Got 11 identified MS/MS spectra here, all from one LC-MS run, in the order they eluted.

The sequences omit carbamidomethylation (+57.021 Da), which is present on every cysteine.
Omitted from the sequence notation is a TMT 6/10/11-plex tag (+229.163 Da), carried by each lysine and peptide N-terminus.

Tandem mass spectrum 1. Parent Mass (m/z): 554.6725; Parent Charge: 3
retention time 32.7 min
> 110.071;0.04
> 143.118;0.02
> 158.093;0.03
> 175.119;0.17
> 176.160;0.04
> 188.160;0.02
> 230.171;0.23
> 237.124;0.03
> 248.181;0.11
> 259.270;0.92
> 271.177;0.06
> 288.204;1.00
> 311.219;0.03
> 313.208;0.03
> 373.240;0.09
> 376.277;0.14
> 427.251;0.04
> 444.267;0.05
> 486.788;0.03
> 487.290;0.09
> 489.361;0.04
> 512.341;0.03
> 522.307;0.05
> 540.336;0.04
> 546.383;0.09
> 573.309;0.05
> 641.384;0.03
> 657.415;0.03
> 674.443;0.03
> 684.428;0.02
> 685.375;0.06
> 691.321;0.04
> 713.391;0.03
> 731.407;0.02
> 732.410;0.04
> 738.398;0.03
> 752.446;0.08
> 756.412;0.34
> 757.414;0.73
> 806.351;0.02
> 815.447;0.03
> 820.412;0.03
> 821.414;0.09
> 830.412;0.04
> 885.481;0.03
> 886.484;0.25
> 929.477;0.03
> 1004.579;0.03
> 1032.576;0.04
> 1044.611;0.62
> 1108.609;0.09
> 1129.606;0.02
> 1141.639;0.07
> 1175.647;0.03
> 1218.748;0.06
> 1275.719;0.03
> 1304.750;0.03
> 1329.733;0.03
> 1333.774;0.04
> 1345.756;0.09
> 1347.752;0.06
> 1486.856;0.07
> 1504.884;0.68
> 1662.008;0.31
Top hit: VDEEQVKK
Probability correct: 90%
Formula: C65[13C]12H131N14[15N]3O22 | Precursor mass error: -0.7 ppm | Bond coverage: 6 of 7 | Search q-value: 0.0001 | Order not shown by the fragments: E4-Q5
Peak labels: y1 376.277; y6 1218.748; y7 1333.774; b2 444.267; b3 573.309; b5 830.412; b6 929.477; precursor 1662.008; cleaved tag 230.171

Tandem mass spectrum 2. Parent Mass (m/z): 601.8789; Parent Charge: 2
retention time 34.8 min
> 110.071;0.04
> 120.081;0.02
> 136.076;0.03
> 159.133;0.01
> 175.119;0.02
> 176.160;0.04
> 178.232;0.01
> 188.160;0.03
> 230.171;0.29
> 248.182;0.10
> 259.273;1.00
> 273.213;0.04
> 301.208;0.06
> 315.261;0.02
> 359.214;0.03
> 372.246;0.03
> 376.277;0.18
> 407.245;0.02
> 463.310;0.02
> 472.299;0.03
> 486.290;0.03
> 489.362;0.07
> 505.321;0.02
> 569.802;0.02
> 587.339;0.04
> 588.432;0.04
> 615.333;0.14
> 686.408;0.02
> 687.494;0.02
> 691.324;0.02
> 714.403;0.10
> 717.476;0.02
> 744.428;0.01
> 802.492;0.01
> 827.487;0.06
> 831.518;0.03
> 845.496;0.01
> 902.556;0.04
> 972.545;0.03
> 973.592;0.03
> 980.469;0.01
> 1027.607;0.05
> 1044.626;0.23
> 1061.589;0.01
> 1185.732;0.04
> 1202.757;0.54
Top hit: AANEVIK
Probability correct: 99%
Formula: C48[13C]8H97N11[15N]2O15 | Precursor mass error: -0.3 ppm | Bond coverage: 6 of 6 | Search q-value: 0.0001 | Order not shown by the fragments: none
Peak labels: y1 376.277; y2 489.362; y3 588.432; y4 717.476; y5 831.518; y6 902.556; b1 301.208; b2 372.246; b3 486.290; b4 615.333; b5 714.403; b6 827.487; a1 273.213; a4 587.339; a5 686.408; precursor 1202.757; cleaved tag 230.171

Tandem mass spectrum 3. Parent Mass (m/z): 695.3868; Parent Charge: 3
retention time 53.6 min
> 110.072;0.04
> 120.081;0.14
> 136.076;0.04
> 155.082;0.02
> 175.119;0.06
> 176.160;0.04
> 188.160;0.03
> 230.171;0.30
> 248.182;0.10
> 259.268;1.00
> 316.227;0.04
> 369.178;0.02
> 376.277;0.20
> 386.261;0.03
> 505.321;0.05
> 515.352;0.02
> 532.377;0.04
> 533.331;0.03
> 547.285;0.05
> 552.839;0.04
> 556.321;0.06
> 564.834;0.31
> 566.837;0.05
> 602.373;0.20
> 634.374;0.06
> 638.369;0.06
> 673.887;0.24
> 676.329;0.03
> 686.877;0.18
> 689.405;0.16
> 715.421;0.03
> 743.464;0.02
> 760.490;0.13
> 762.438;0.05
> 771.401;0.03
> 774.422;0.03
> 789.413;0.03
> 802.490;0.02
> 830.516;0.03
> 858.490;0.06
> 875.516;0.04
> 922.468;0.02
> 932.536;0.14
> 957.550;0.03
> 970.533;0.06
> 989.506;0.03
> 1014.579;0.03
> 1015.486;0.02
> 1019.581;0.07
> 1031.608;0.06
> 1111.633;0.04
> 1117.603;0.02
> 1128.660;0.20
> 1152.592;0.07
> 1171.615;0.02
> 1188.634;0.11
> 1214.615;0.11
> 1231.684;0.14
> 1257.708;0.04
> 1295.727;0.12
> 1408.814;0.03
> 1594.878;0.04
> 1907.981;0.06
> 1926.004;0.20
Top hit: EKTDSLYIEGVSER
Probability correct: 90%
Formula: C85[13C]8H152N20[15N]2O31 | Precursor mass error: +8.8 ppm | Bond coverage: 8 of 13 | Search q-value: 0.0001 | Order not shown by the fragments: E1-D4, V11-E13
Peak labels: y1 175.119; y5 547.285; y6 676.329; y7 789.413; y10 1152.592; b5 1019.581; b6 2+ 566.837; b7 1295.727; b8 1408.814; b10 1594.878; y7-H2O 771.401; imm. Y 136.076; cleaved tag 230.171

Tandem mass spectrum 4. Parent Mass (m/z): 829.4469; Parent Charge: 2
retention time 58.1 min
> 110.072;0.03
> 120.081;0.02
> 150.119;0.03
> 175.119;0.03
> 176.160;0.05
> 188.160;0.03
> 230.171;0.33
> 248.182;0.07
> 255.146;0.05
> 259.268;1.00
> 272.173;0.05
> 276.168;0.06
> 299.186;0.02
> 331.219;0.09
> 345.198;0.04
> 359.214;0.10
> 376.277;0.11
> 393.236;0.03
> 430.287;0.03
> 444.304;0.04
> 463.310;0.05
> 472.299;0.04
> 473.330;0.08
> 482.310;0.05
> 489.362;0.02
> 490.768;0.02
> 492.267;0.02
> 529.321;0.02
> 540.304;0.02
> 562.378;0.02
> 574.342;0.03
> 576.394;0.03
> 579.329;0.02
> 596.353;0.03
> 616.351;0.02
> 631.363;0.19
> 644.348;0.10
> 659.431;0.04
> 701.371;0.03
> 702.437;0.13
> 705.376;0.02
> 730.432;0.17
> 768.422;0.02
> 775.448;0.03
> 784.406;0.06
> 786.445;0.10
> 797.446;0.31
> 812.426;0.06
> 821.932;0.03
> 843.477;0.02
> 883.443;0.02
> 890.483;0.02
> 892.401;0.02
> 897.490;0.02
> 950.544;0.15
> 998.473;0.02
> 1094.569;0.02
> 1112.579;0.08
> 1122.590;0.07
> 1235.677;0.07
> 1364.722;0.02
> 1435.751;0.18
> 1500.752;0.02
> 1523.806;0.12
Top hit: EIGDGM[+15.9949]LTNPIPR
Probability correct: 90%
Formula: C68[13C]4H121N18[15N]O23S | Precursor mass error: +5.1 ppm | Bond coverage: 9 of 12 | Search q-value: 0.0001 | Order not shown by the fragments: M6-T8, P10-I11
Peak labels: y1 175.119; y2 272.173; y4 482.310; y5 596.353; b1 359.214; b2 472.299; b3 529.321; b4 644.348; b5 701.371; y2-NH3 255.146; y5-NH3 579.329; y9-CH4SO 950.544; y11-CH4SO 1122.590; y12-CH4SO 1235.677; b6-CH4SO 784.406; b7-CH4SO 897.490; b9-CH4SO 1112.579; a1 331.219; a2 444.304; a4 616.351; precursor-CH4SO 2+ 797.446; cleaved tag 230.171

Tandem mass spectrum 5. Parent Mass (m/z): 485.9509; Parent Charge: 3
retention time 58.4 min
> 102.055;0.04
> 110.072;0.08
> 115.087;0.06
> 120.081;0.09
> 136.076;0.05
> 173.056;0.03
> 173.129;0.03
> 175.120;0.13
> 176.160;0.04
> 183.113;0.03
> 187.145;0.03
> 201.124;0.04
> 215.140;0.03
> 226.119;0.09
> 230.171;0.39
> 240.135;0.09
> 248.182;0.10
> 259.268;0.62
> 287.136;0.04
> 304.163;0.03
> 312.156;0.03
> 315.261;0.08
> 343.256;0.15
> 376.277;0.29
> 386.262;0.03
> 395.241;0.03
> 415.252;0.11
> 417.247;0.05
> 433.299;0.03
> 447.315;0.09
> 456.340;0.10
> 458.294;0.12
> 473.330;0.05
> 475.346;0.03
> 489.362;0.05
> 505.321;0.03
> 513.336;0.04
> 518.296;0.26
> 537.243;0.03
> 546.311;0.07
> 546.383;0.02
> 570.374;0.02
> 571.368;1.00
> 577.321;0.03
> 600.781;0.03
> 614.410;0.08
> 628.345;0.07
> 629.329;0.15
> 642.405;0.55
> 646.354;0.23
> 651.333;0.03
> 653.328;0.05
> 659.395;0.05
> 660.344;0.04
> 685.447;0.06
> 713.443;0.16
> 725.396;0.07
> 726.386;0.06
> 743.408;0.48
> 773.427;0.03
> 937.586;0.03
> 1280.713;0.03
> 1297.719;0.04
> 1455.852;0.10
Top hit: ILDAAPQTLER
Probability correct: 99%
Formula: C61[13C]4H111N16[15N]O20 | Precursor mass error: +0.9 ppm | Bond coverage: 10 of 10 | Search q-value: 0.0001 | Order not shown by the fragments: none
Peak labels: y1 175.120; y2 304.163; y3 417.247; y4 518.296; y5 646.354; y6 743.408; b1 343.256; b2 456.340; b3 571.368; b4 642.405; b5 713.443; y2-NH3 287.136; y5-H2O 628.345; y5-NH3 629.329; y6-H2O 725.396; y6-NH3 726.386; a1 315.261; a4 614.410; a5 685.447; precursor 1455.852; int(TL-CO) 187.145; int(TL) 215.140; int(PQ) 226.119; int(AAP) 240.135; imm. E 102.055; cleaved tag 230.171

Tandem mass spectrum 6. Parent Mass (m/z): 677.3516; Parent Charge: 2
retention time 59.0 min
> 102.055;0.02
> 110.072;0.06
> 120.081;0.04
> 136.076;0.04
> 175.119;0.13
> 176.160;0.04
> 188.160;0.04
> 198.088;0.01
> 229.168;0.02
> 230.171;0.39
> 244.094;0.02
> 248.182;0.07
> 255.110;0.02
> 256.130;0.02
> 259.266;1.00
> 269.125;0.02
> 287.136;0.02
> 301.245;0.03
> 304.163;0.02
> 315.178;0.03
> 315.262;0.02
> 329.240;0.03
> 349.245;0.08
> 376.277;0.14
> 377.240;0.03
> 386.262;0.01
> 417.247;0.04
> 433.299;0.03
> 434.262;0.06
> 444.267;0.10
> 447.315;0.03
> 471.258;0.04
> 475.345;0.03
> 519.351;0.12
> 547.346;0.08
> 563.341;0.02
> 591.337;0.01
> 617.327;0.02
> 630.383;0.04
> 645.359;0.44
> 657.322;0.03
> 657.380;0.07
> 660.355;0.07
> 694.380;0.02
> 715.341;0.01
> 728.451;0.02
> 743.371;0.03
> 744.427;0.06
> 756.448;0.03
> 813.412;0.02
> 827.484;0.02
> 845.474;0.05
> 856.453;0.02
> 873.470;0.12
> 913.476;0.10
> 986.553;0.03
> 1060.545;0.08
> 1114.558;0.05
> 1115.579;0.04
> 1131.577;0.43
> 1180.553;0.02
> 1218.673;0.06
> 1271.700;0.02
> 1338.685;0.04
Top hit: FGIM[+15.9949]NELER
Probability correct: 90%
Formula: C56[13C]4H97N14[15N]O18S | Precursor mass error: -5.5 ppm | Bond coverage: 7 of 8 | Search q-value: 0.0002 | Order not shown by the fragments: N5-E6
Peak labels: y1 175.119; y2 304.163; y3 417.247; b1 377.240; b2 434.262; b3 547.346; b4 694.380; y2-NH3 287.136; y6-CH4SO 743.371; y7-CH4SO 856.453; y8-CH4SO 913.476; b4-CH4SO 630.383; b5-CH4SO 744.427; b6-CH4SO 873.470; b7-CH4SO 986.553; a1 349.245; a3 519.351; precursor-CH4SO 2+ 645.359; imm. E 102.055; imm. F 120.081; cleaved tag 230.171

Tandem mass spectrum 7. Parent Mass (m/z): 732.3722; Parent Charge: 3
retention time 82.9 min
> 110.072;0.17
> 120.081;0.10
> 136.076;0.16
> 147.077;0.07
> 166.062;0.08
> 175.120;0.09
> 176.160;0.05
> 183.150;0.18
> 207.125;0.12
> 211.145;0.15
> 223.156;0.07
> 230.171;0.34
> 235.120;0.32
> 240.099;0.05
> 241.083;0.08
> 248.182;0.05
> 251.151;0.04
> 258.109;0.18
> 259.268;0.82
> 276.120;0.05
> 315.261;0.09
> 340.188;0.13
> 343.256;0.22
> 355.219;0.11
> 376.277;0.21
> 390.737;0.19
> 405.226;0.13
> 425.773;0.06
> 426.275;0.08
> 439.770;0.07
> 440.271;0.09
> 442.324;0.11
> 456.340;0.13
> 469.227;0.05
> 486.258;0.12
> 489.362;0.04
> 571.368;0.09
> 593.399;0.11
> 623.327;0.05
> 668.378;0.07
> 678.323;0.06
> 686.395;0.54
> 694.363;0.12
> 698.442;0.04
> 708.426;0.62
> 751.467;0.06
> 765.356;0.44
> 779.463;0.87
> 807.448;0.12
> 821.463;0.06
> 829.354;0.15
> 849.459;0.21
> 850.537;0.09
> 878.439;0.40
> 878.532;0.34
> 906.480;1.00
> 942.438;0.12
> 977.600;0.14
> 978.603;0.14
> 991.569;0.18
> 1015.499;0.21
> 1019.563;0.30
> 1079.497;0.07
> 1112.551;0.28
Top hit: IVEDYGIPHISTGDM[+15.9949]FR
Probability correct: 99%
Formula: C95[13C]4H152N23[15N]O30S | Precursor mass error: +0.7 ppm | Bond coverage: 12 of 16 | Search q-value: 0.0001 | Order not shown by the fragments: S11-D14, M15-F16
Peak labels: y1 175.120; y3 469.227; y7 829.354; y8 942.438; y9 1079.497; b1 343.256; b2 442.324; b3 571.368; b4 686.395; b5 849.459; b6 906.480; b7 1019.563; y3-CH4SO 405.226; y6-CH4SO 678.323; y7-CH4SO 765.356; y8-CH4SO 878.439; y9-CH4SO 1015.499; y10-CH4SO 1112.551; b4-H2O 668.378; a1 315.261; a5 821.463; a7 991.569; imm. H 110.072; imm. F 120.081; imm. Y 136.076; cleaved tag 230.171
Likely co-fragmented peptide: LLHDAVVPLEQ, charge 2, m/z 731.93; its peaks: y1 147.077; y2 276.120; b2 456.340; y4 486.258; b3 593.399; b4 708.426; b5 779.463; b6 878.532; b7 977.600

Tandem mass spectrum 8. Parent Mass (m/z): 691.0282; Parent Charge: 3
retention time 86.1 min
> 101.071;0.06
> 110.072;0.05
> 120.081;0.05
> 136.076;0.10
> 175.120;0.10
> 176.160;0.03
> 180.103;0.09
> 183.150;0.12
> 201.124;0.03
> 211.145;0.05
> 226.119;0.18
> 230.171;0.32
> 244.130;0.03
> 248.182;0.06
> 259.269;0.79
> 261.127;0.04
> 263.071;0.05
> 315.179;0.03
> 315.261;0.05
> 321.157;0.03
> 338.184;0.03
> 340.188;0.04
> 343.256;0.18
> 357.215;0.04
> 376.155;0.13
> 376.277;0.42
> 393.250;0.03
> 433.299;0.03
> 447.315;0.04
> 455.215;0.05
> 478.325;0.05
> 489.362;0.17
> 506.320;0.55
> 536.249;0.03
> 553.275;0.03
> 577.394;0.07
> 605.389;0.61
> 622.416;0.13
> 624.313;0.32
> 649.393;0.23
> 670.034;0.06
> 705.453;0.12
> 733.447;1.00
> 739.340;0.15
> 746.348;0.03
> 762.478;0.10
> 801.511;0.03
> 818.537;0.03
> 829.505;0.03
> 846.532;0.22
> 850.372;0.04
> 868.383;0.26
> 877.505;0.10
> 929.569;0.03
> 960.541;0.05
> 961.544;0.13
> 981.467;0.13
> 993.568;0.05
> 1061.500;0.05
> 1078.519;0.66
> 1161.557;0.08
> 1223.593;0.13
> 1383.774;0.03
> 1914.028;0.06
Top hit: LYVQIM[+15.9949]PLEDANTYR
Probability correct: 99%
Formula: C90[13C]4H148N21[15N]O28S | Precursor mass error: -1.5 ppm | Bond coverage: 13 of 14 | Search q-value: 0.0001 | Order not shown by the fragments: N12-T13
Peak labels: y1 175.120; y2 338.184; y4 553.275; y5 624.313; y6 739.340; y7 868.383; y8 981.467; y9 1078.519; b1 343.256; b2 506.320; b3 605.389; b4 733.447; b5 846.532; b6 993.568; y2-NH3 321.157; y4-NH3 536.249; y7-H2O 850.372; y9-NH3 1061.500; y10-CH4SO 1161.557; b5-NH3 829.505; b6-CH4SO 929.569; b10-CH4SO 1383.774; a1 315.261; a2 478.325; a3 577.394; a4 705.453; a5 818.537; int(PL-CO) 183.150; int(PL) 211.145; int(IM[+15.9949]) 261.127; int(PLE) 340.188; int(PLED) 455.215; imm. Q 101.071; imm. Y 136.076; cleaved tag 230.171

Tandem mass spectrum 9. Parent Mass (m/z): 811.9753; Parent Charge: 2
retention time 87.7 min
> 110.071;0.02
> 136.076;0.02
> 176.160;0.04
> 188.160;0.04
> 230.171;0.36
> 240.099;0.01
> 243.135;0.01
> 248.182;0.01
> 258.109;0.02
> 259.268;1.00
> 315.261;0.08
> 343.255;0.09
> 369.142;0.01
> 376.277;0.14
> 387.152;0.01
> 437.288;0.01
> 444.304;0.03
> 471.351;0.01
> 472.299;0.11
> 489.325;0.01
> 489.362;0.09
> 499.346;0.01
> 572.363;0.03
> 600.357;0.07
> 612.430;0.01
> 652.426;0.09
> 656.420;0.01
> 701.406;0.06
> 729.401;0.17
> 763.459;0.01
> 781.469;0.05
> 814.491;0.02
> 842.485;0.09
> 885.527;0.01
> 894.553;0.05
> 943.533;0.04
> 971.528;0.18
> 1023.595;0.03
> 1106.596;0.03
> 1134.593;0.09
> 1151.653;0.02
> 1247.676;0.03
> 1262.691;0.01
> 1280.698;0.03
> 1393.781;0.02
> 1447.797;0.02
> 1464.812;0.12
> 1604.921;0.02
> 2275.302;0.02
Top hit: LEQELEYLK
Probability correct: 99%
Formula: C69[13C]8H125N13[15N]2O22 | Precursor mass error: +1.7 ppm | Bond coverage: 8 of 8 | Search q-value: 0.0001 | Order not shown by the fragments: none
Peak labels: y1 376.277; y2 489.362; y3 652.426; y4 781.469; y5 894.553; y6 1023.595; y7 1151.653; y8 1280.698; b1 343.255; b2 472.299; b3 600.357; b4 729.401; b5 842.485; b6 971.528; b7 1134.593; b8 1247.676; y2-H2O 471.351; y4-H2O 763.459; y8-H2O 1262.691; a1 315.261; a2 444.304; a3 572.363; a4 701.406; a5 814.491; a6 943.533; a7 1106.596; int(EQ-H2O) 240.099; int(EL) 243.135; int(EQ) 258.109; int(EQE-H2O) 369.142; int(EQE) 387.152; imm. Y 136.076; cleaved tag 230.171

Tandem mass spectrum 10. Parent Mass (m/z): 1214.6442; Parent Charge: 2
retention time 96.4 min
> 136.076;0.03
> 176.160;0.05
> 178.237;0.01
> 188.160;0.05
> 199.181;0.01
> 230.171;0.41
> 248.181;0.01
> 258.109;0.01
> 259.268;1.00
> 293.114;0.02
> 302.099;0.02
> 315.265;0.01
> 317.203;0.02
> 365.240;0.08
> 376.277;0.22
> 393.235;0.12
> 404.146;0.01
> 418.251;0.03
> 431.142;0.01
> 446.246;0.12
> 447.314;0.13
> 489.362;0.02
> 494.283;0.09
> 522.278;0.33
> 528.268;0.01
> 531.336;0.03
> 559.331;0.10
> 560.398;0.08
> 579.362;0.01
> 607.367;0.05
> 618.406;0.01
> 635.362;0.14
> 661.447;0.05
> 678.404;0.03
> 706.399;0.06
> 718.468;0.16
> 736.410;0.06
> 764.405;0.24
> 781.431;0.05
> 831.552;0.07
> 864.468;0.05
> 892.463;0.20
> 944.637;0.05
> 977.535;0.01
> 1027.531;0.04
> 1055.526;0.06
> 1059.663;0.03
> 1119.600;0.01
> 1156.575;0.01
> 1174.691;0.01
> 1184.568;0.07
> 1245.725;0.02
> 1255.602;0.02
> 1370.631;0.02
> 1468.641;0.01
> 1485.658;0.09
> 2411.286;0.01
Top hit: SELFPLSDYGLTEEEIK
Probability correct: 90%
Formula: C105[13C]8H176N20[15N]2O36 | Precursor mass error: -3.6 ppm | Bond coverage: 8 of 16 | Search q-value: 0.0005 | Order not shown by the fragments: P5-L11, T12-E14
Peak labels: y1 376.277; y2 489.362; y3 618.406; y6 977.535; b1 317.203; b2 446.246; b3 559.331; b4 706.399; a2 418.251; a3 531.336; a4 678.404; imm. Y 136.076; cleaved tag 230.171

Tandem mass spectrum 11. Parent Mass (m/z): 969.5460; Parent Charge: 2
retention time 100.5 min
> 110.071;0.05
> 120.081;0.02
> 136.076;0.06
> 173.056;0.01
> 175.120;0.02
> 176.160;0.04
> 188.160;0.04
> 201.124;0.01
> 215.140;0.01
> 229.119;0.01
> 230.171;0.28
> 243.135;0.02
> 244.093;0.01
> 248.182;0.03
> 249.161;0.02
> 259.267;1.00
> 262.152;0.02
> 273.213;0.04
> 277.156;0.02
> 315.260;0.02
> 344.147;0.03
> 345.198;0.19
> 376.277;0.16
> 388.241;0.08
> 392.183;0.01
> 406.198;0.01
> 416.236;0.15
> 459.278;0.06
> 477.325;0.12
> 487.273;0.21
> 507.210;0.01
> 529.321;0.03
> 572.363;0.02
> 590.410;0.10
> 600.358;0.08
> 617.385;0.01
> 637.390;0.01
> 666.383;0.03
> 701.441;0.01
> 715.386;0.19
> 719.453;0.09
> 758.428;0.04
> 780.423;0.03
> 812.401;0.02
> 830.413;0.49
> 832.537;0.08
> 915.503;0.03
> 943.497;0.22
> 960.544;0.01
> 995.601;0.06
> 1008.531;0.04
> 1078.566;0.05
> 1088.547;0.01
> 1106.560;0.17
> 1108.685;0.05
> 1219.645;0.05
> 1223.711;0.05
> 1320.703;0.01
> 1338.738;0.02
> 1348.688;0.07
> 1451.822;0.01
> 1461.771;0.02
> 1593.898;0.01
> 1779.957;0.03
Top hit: DAALDDLYLELTK
Probability correct: 99%
Formula: C82[13C]8H146N16[15N]2O28 | Precursor mass error: +0.6 ppm | Bond coverage: 12 of 12 | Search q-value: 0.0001 | Order not shown by the fragments: none
Peak labels: y1 376.277; y2 477.325; y3 590.410; y4 719.453; y5 832.537; y6 995.601; y7 1108.685; y8 1223.711; y9 1338.738; y10 1451.822; y12 1593.898; b1 345.198; b2 416.236; b3 487.273; b4 600.358; b5 715.386; b6 830.413; b7 943.497; b8 1106.560; b9 1219.645; b10 1348.688; b11 1461.771; y4-H2O 701.441; b6-H2O 812.401; b8-H2O 1088.547; a2 388.241; a3 459.278; a4 572.363; a7 915.503; a8 1078.566; precursor-H2O 2+ 960.544; int(LD-CO) 201.124; int(LT) 215.140; int(LD) 229.119; int(LE) 243.135; int(LY-CO) 249.161; int(LY) 277.156; int(LDD) 344.147; int(DLY) 392.183; int(YLE) 406.198; int(DDLY) 507.210; imm. Y 136.076; cleaved tag 230.171

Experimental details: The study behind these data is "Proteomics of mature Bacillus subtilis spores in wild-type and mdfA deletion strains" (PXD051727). The sample material stems from Bacillus subtilis PY79. The sample: strain: PY79; material: mature spores; extract: high pH reversed-phase peptide fraction; fraction: 3. The enzyme used for digestion was trypsin. Instrument: Orbitrap Fusion.